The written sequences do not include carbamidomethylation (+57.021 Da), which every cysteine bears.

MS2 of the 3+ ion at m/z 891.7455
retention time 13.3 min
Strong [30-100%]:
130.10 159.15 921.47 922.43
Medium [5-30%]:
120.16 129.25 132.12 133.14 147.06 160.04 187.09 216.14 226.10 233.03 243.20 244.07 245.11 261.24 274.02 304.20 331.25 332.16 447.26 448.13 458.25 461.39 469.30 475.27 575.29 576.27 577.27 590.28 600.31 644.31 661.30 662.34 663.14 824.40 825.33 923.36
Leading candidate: DQNKNSFVGWSTDWSPYADQSIK 0.90
Mods: none | Chemical formula: C119H169N31O40 | Mass error: +0.1 ppm | Bond coverage: 8 of 22 | Measured neutral mass: 2672.215 Da
What each peak is: 147.06: y1+; 475.27: y4+; 590.28: y5+; 661.30: y6+; 331.25: y6++; 824.40: y7+; 921.47: y8+; 461.39: y8++; 244.07: b2+; 600.31: b5+; 130.10: y1-NH3+; 243.20: y2-NH3+; 644.31: y6-NH3+; 226.10: b2-H2O+; 216.14: a2+; 458.25: y4-NH3+ or a4+; 120.16: imm. F; 159.15: imm. W

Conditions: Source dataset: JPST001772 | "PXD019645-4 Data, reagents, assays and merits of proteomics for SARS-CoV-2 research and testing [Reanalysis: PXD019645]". For digestion, trypsin was used. Data were collected on Orbitrap Fusion Lumos. Fragment m/z values are accurate only to about 0.5.